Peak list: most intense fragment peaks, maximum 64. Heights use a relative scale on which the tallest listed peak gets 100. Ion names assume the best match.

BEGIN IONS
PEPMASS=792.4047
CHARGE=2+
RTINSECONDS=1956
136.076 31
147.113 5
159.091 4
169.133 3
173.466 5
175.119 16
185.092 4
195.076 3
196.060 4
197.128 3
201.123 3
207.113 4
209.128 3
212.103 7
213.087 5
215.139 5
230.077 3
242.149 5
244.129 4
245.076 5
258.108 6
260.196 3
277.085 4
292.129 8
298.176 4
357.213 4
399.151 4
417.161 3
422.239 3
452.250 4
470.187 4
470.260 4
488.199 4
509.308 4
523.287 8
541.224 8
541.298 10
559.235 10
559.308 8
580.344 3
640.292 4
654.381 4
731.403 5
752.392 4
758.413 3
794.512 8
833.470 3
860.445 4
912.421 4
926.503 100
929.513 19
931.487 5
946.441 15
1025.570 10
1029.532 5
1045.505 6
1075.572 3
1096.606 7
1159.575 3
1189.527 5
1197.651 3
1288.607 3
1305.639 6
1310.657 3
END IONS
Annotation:
y1 175.119
y8 758.413
y10 926.503
y11 1025.570
y12 1096.606
y13 1197.651
b3 258.108
b5 488.199
b6 559.235
b5-H2O 470.187
b6-H2O 541.224
b7-H2O 640.292
internal-GAL 242.149
internal-ADET 417.161
Best candidate: AADETAVPAGGALAVDR
Chance of being right: 90%
PTMs: none
Calculated mass: 1582.7951 Da
Share of listed intensity explained: 40%
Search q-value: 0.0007

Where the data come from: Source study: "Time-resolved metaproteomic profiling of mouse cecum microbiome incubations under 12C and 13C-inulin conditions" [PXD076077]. Cecal microbial cells incubated anaerobically at 37 °C in 10-fold diluted Gifu medium with 4 g/l inulin or U-13C-inulin; proteins trypsin-digested; label-free DDA LC-MS/MS on Orbitrap Fusion. Protease used: trypsin. Spectra were acquired by HCD fragmentation; the instrument was Orbitrap Fusion.